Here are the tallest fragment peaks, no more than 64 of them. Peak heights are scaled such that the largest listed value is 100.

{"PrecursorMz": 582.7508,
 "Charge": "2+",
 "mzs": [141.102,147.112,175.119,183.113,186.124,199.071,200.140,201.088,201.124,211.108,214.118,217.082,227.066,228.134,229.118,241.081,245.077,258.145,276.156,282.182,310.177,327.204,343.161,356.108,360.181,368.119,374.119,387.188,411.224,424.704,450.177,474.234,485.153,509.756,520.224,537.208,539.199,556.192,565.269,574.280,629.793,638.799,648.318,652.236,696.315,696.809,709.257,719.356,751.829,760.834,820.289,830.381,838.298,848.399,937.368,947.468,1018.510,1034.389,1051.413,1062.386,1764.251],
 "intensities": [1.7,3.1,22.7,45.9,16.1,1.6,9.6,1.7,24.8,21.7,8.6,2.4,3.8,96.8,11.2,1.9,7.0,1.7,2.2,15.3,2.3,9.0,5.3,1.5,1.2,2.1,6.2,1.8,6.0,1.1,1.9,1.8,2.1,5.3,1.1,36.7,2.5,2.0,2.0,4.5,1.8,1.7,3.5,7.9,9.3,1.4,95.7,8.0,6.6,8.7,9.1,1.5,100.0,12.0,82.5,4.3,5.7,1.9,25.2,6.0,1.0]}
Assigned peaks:
175.12: y1 +R
450.18: y3 +C[Carbamidomethyl]D
537.21: y4 +S
652.24: y5 +D
709.26: y6 +G
838.30: y7 +E
937.37: y8 +V
1051.41: y9 +N
228.13: b2 +IN
327.20: b3 +V
820.29: y7-H2O
1034.39: y9-NH3
211.11: b2-NH3
310.18: b3-NH3
200.14: a2
186.12: int(NV-CO)
201.12: int(VE-CO)
214.12: int(NV)
229.12: int(VE)
343.16: int(NVE)
Suggested sequence: INVEGDSC[Carbamidomethyl]DR - confident
Formula: C44H73N15O20S
Intensity explained: 75%
Bonds covered: 8 of 9
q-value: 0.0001
Protein match: Laminin-like protein epi-1 (epi-1, Q21313)
Protein's organism: Caenorhabditis elegans

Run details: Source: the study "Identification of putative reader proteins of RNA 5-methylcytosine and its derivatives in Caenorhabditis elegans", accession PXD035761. organism=Caenorhabditis elegans. Sample conditions: material: whole worm lysate, RNA bait pulldown; time: gravid adult; medium: NGM plates with E. coli HB101. Cleavage enzyme: trypsin. Instrument used: Q Exactive. Fragments with a clear isotope pattern were recalculated as singly charged ions.